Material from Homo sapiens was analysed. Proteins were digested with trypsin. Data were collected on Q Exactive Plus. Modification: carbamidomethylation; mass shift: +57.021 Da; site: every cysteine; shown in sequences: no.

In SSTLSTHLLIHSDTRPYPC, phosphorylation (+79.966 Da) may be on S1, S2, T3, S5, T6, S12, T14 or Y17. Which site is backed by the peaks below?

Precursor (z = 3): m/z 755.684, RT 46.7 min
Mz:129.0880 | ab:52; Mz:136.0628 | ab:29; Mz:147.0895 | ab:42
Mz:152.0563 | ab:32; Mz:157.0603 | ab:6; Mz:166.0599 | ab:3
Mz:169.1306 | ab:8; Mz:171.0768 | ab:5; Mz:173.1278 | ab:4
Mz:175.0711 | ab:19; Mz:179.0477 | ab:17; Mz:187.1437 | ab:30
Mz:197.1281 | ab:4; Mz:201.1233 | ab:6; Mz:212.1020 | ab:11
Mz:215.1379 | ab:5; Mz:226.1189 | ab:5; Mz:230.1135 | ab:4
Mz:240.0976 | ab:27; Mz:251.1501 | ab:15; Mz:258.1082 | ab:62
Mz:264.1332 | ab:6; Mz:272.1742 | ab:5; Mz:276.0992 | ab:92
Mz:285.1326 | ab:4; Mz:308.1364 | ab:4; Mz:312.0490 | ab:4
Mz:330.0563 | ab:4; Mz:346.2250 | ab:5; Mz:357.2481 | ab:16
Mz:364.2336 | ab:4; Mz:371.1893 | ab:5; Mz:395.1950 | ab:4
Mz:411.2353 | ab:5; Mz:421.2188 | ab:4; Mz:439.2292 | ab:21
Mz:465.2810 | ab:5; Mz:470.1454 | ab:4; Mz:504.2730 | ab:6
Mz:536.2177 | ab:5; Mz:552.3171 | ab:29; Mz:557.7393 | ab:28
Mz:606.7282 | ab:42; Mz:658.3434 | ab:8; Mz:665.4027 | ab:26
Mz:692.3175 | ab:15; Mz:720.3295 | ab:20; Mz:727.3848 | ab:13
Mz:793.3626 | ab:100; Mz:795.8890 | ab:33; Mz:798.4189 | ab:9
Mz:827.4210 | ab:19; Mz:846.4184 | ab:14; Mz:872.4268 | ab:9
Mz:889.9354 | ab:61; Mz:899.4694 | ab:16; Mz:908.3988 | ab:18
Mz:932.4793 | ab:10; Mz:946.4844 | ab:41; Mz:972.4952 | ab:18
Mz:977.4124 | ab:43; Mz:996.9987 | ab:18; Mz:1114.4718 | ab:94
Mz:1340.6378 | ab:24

Ion evidence (y6 at 793.3626 and y7 at 908.3988) fits S12, not T14. Ion(s) y5 at 692.3175, y6 at 793.3626 and y7 at 908.3988: match for S12, no match for Y17. Supporting ion data: y9^2 at 606.7282 and b8 at 827.4210. Fit: S12, not T6. The modification is placed on S12, which gives SSTLSTHLLIHS[Phospho]DTRPYPC.

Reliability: firm
Ions assigned:
157.0603 → b2-H2O
173.1278 → int LS-CO
175.0711 → b2
179.0477 → y1
187.1437 → int TL-CO
197.1281 → int TL-H2O
201.1233 → int LS
215.1379 → int TL
251.1501 → int HL
258.1082 → b3-H2O
276.0992 → y2
364.2336 → int HLL
371.1893 → b4-H2O
439.2292 → int LSTH
465.2810 → int THLL
536.2177 → y4
557.7393 → y9-H3PO4^2
606.7282 → y9^2
692.3175 → y5
793.3626 → y6
795.8890 → y13-H3PO4^2
827.4210 → b8
846.4184 → y14-H3PO4^2
889.9354 → y15-H3PO4^2
908.3988 → y7
946.4844 → b17-H3PO4^2
977.4124 → y8-H3PO4
996.9987 → y17-H3PO4^2
1114.4718 → y9-H3PO4
1340.6378 → y11-H3PO4